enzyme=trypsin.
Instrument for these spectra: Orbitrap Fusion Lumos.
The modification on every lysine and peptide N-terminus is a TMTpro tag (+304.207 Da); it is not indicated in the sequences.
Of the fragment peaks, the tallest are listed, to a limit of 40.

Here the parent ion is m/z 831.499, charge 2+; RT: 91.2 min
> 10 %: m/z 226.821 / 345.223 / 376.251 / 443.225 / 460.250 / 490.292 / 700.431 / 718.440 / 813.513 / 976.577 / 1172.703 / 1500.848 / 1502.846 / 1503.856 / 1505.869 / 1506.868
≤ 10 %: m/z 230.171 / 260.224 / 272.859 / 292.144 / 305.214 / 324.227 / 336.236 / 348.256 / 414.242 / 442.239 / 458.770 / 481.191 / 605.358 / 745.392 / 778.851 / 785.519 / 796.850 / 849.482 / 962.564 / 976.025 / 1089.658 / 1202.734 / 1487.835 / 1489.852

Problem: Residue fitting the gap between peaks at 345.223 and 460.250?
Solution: Measured gap 115.027 versus residue mass 115.027: a match to asparagine (N) with deamidation.

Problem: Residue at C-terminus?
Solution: R, that is, arginine.

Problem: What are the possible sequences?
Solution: ANPLLYLIN(deam)GLR 0.99

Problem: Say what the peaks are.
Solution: 305.214 [whole tag], 324.227 [internal PLL], 345.223 [y3], 348.256 [a1], 376.251 [b1], 442.239 [y4-H2O], 443.225 [y4-NH3], 460.250 [y4], 490.292 [b2], 700.431 [b4], 785.519 [a5], 813.513 [b5], 849.482 [y7], 962.564 [y8], 976.577 [b6], 1089.658 [b7], 1172.703 [y10], 1202.734 [b8]

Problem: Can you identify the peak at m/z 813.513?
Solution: m/z 813.513 is b5: the first 5 residues (ANPLL), charge 1+.

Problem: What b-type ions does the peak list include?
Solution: b1, b2, b4, b5, b6, b7 and b8.

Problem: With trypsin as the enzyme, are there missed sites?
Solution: No missed sites.

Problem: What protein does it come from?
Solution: Transport permease protein (yadH, Q6ML89), residues 205 to 216.